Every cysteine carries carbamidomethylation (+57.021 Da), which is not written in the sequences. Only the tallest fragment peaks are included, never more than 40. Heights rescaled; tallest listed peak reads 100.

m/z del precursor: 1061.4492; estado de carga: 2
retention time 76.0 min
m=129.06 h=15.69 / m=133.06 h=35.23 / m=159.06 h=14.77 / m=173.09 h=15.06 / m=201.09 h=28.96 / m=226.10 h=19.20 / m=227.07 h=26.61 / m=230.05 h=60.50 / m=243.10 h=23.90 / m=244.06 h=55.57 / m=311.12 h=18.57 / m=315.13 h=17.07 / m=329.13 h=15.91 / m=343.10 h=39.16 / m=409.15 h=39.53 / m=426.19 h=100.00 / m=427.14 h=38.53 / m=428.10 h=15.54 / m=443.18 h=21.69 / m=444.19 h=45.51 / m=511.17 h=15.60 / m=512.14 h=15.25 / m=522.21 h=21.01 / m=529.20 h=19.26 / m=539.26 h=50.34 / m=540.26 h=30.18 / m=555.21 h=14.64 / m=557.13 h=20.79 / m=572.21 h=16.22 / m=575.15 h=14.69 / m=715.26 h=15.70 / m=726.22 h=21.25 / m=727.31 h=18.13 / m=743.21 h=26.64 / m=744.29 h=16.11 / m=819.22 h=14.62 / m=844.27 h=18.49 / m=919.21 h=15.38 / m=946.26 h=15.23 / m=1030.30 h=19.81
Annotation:
y1+: 133.06
y5+: 575.15
b2+: 230.05
b3+: 343.10
b4+: 444.19
b6+: 743.21
b7+: 844.27
y2-H2O+: 244.06
y4-H2O+: 443.18
b4-H2O+: 426.19
b5-H2O+: 539.26
b6-NH3+: 726.22
a5+: 529.20
a6+: 715.26
a3+ or y3-H2O+: 315.13
b5+ or y5-H2O+: 557.13
imm. W: 159.06
b4-H2O+ isotope: 427.14
b6+ isotope: 744.29
Interpretation: DNLTLWTSGDDAEENQAEN
Est. probability: 90%
PTMs: none | Chemical formula: C86H128N24O39 | Calculated monoisotopic mass: 2120.8771 Da | Mass error: +3.2 ppm | Bond coverage: 7 of 18 | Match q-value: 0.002 | Source protein: 14-3-3 domain-containing protein (A0A913XGI1) | Residues the ladder does not order: D1-N2, L5-W6, S8-E14, N15-E18

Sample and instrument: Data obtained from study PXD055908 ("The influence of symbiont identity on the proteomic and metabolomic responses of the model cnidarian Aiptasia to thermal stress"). Sample origin: Exaiptasia diaphana. The sample: material: host tissue fraction (symbionts removed). Peptides were generated by digestion with trypsin. Acquisition details: instrument Orbitrap Fusion Lumos, fragmentation HCD. Fragments were measured at unit resolution, so match them within 0.5 m/z.